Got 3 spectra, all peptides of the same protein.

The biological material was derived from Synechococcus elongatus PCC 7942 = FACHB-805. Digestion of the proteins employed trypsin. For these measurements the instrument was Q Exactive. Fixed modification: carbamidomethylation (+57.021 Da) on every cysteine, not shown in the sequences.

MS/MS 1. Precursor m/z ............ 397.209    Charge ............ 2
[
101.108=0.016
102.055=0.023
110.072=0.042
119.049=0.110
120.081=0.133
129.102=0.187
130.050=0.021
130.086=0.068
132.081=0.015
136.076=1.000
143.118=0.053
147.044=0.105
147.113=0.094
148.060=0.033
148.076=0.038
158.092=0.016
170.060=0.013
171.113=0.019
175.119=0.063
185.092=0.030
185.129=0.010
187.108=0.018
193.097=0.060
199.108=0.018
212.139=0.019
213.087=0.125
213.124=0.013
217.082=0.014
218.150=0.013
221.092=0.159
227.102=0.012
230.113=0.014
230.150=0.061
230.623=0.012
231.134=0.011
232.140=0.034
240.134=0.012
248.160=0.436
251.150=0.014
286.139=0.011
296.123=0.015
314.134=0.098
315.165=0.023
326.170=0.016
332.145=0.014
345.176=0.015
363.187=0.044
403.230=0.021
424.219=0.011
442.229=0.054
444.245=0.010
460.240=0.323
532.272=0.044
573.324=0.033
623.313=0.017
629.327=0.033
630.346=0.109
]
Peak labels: {"y1 +K": 147.113, "y2 +T": 248.160, "y3 +D": 363.187, "y4 +P": 460.240, "y4 2+": 230.623, "y5 +L": 573.324, "y6 +G": 630.346, "b2 +YG": 221.092, "y1-H2O": 129.102, "y1-NH3": 130.086, "y2-H2O": 230.150, "y2-NH3": 231.134, "y3-H2O": 345.176, "y4-H2O": 442.229, "a2": 193.097, "int. GL-CO": 143.118, "int. GL": 171.113, "int. PD-CO": 185.092, "int. PD": 213.087, "int. DT": 217.082, "int. PDT-H2O": 296.123, "int. PDT": 314.134, "int. LPD": 326.170, "immonium K": 101.108, "immonium Y": 136.076}
Candidate: YGLPDTK
Assignment confidence: 99%

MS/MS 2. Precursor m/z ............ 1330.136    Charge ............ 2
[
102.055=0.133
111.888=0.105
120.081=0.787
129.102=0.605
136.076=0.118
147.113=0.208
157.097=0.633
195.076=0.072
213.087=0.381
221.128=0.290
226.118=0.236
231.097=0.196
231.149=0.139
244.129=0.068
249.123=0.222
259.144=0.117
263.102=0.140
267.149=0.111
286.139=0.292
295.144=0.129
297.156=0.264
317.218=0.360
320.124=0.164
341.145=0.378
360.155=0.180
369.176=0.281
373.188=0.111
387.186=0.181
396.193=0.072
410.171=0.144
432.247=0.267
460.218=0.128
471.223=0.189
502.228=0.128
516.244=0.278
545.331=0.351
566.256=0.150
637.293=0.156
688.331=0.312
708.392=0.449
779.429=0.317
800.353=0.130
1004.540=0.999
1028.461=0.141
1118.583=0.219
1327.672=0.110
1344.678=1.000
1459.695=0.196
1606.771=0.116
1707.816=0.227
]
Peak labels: {"y1 +K": 147.113, "y3 +GL": 317.218, "y4 +D": 432.247, "y5 +L": 545.331, "y6 +Y": 708.392, "y7 +A": 779.429, "y9 +PQ": 1004.540, "y10 +N": 1118.583, "y12 +PE": 1344.678, "y13 +D": 1459.695, "y14 +F": 1606.771, "y15 +T": 1707.816, "b2 +GV": 157.097, "b3 +E": 286.139, "b4 +T": 387.186, "b4-H2O": 369.176, "b5-H2O": 516.244, "a2": 129.102, "int. DP": 213.087, "int. TF-CO": 221.128, "int. PQ": 226.118, "int. ET": 231.097, "int. TF": 249.123, "int. FD": 263.102, "int. FF-CO": 267.149, "int. FF": 295.144, "int. PQA": 297.156, "int. FDG": 320.124, "int. PEN": 341.145, "int. FDP": 360.155, "int. TFF": 396.193, "int. FFD": 410.171, "int. PQAY": 460.218, "int. PENPQ": 566.256, "int. PENPQA": 637.293, "int. PQAYLD": 688.331, "immonium E": 102.055, "immonium F": 120.081, "immonium Y": 136.076}
Candidate: GVETFFDGVTFDPENPQAYLDGLK
Assignment confidence: 99%

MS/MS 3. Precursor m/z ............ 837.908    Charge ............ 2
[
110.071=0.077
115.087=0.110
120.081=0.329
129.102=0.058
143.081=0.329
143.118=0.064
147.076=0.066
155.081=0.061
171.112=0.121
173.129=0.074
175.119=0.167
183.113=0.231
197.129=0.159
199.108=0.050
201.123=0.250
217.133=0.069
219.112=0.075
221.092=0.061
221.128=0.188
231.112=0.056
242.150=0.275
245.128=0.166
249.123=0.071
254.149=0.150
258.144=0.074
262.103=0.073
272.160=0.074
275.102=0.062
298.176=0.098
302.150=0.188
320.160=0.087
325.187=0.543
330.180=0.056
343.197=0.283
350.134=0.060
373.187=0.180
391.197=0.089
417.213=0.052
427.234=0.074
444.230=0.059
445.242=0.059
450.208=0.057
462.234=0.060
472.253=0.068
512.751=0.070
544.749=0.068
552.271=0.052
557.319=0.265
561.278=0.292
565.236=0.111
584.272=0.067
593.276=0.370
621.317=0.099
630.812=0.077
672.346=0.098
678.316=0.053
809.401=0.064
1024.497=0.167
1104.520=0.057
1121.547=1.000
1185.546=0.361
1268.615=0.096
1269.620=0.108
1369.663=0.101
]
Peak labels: {"y1 +R": 175.119, "y4 +LWM(+15.99)": 621.317, "y9 2+": 544.749, "y10 +P": 1185.546, "y10 2+": 593.276, "b2 +AA": 143.081, "b3 +V": 242.150, "b4 +T": 343.197, "y4-CH4SO": 557.319, "y5-CH4SO": 672.346, "y6-CH4SO": 809.401, "y9-CH4SO": 1024.497, "y9-CH4SO 2+": 512.751, "y10-CH4SO": 1121.547, "y10-CH4SO 2+": 561.278, "y10-H2O 2+": 584.272, "y11-CH4SO": 1268.615, "y12-CH4SO": 1369.663, "b4-H2O": 325.187, "b5-H2O": 472.253, "a2": 115.087, "int. AVT-H2O": 254.149, "int. AVT": 272.160, "int. FPG": 302.150, "int. VTFP": 445.242, "int. PGGTH": 450.208, "int. PGGTHD": 565.236, "immonium H": 110.071, "immonium F": 120.081, "y11-CH4SO M+1": 1269.620}
Candidate: AAVTFPGGTHDLWM(+15.99)R
Assignment confidence: 98%

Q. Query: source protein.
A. Nitrate/nitrite binding protein NrtA (nrtA, P38043).

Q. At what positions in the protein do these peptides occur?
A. YGLPDTK (83-89), AAVTFPGGTHDLWMR (186-200), GVETFFDGVTFDPENPQAYLDGLK (414-437).

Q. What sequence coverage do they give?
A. Residue count: 46 covered of 443 total (10%).